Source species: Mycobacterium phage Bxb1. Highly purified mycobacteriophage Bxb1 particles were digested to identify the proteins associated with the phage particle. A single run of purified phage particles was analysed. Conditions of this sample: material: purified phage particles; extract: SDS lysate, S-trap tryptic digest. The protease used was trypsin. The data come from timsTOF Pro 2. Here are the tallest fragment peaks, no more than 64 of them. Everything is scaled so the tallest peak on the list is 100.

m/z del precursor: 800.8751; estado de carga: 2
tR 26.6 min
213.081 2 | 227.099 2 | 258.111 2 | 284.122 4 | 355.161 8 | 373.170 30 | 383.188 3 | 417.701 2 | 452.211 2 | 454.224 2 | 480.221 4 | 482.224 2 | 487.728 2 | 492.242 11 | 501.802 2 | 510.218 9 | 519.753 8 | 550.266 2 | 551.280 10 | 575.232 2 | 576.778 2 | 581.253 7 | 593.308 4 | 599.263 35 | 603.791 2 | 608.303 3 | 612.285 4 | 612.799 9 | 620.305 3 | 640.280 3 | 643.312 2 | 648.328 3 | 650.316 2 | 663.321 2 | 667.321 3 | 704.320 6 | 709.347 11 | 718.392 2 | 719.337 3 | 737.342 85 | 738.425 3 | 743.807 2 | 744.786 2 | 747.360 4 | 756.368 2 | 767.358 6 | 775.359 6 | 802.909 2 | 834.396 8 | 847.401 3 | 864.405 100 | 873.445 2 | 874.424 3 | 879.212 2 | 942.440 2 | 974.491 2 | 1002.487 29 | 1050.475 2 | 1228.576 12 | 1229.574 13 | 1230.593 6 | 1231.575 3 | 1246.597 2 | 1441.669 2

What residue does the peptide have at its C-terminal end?
Alanine, symbol A.

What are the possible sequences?
PGEAPVGEPPAPEPDAA, 99%

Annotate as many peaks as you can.
258.11	y3-H2O+
284.12	b3+
355.16	b4+
373.17	y4+
383.19	internal PVGE
452.21	b5+
492.24	internal PPAPE
510.22	internal PEPDA
551.28	b6+
581.25	y6-H2O+
599.26	y6+
608.30	b7+
709.35	a8+
719.34	b8-H2O+
737.34	b8+
767.36	y8+
834.40	b9+
864.41	y9+
974.49	a11+
1002.49	b11+
1050.48	y11+
1228.58	b13+
1229.57	b13+ 13C
1246.60	y13+

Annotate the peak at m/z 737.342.
The signal at m/z 737.342 is annotated b8+: the first 8 residues (PGEAPVGE), charge 1+.

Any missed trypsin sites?
None present.